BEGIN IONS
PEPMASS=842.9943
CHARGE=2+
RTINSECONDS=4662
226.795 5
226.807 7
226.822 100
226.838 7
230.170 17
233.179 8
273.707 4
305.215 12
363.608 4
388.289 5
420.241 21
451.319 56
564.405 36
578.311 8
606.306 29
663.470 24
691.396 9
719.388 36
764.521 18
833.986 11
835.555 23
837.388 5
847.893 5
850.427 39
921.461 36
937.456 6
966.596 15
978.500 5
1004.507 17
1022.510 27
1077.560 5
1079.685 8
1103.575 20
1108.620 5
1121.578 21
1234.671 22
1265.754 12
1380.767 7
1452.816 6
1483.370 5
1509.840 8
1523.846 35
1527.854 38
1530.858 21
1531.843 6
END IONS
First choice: (+304.21)-DGELMATVLK(+304.21), 0.99
Formula: C62[13C]14H131N13[15N]4O22S
Monoisotopic mass: 1683.9726 Da
Precursor error: +0.8 ppm
Share of listed intensity explained: 61%
Cleavages seen: 8 of 9
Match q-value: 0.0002
Protein: Putative lipoprotein (Bd0020, Q6MRQ4)
Position in protein: 74-83
Protein's organism: Bdellovibrio bacteriovorus
Order not fixed by the main ion series: G2-E3
Peak identities: tag ion at 305.22 | b1 at 420.24 | y1 at 451.32 | y2 at 564.41 | a3 at 578.31 | b3 at 606.31 | y3 at 663.47 | a4 at 691.40 | b4 at 719.39 | y4 at 764.52 | p-H2O²⁺ at 833.99 | y5 at 835.56 | b5 at 850.43 | b6 at 921.46 | y6 at 966.60 | b7-H2O at 1004.51 | b7 at 1022.51 | y7 at 1079.69 | b8-H2O at 1103.58 | b8 at 1121.58 | b9 at 1234.67 | y9 at 1265.75

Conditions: Sample from Bdellovibrio bacteriovorus HD100. The sample: strain: HD100 and K-12 MG1655; material: cell pellet; genotype: wild type; medium: Ca/HEPES buffer. The digesting enzyme was trypsin. The measurements were made on Orbitrap Fusion Lumos.